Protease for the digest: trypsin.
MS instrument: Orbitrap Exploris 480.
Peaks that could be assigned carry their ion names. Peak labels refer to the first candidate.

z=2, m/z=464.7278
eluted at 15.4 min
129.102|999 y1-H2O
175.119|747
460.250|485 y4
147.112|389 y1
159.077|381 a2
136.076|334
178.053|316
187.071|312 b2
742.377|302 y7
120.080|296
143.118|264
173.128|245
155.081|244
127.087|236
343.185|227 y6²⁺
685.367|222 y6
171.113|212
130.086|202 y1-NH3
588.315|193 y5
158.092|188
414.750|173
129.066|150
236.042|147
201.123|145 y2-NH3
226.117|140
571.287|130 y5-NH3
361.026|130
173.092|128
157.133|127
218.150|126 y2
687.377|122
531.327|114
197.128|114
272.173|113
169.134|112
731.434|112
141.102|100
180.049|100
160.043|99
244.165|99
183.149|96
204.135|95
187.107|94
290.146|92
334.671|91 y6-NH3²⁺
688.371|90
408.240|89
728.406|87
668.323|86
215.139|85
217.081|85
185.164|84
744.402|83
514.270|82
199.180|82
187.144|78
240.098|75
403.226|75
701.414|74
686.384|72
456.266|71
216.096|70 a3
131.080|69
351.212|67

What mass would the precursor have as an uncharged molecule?
Take the m/z, subtract 1.00728, multiply what remains by 2, and you get 927.441 Da.

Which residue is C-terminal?
Lysine (K).

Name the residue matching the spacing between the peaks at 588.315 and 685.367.
The gap comes to 97.052. The residue that fits is proline (P), residue mass 97.053.

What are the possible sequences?
- GEGPQNQAK | 99%

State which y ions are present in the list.
y1, y2, y4, y5, y6 and y7.

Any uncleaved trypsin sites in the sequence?
Missed sites: 0.

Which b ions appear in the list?
b2.

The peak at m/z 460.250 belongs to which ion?
m/z 460.250 = y4; the last 4 residues (NQAK), charge 1+.